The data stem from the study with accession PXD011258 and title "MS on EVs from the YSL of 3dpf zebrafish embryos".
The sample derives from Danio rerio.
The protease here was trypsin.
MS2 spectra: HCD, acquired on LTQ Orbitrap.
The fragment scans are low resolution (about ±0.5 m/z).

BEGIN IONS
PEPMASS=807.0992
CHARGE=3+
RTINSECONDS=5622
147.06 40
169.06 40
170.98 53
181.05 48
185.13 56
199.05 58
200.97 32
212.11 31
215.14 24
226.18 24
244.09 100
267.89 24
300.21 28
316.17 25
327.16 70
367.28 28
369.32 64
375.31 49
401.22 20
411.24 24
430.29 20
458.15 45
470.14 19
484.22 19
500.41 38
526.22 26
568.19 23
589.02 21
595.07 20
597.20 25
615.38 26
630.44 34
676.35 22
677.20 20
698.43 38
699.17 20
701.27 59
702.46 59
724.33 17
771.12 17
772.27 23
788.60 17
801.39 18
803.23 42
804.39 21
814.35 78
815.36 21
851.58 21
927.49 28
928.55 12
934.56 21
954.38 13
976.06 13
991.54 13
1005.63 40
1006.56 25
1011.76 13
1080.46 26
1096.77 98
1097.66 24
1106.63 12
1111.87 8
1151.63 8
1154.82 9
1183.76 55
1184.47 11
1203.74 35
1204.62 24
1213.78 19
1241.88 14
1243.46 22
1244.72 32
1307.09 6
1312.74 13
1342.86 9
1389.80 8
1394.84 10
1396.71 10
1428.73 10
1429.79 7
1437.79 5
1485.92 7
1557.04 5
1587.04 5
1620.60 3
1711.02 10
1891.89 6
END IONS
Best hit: DTQIKDILTTSPTAMTITIMPK [99%]
Mods: none | Formula: C105H183N25O35S2 | Intensity explained: 39% | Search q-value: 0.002 | Taxon: Danio rerio | Measured neutral mass: 2418.276 Da | Residues whose order the peaks leave open: D1-I4, K5-D6, T9-S11, M15-T16, I17-I19
Annotated peaks: y2 at 244.09; b7 at 814.35; b3-H2O at 327.16; y6 at 702.46; b6 at 701.27; b2-H2O at 199.05; y3 at 375.31; b4 at 458.15; y7 or y15^2+ at 803.23; y9 at 1005.63; y1 at 147.06; y11 at 1203.74; b8 at 927.49; y9 iso1 at 1006.56; y11 iso1 at 1204.62; y2-H2O at 226.18; b5-H2O at 568.19; y8 at 934.56; b7 iso1 at 815.36; y4-H2O at 470.14; parent-H2O^3+ at 801.39; y10 at 1106.63; b8 iso1 at 928.55; b13-H2O at 1396.71; b14 at 1485.92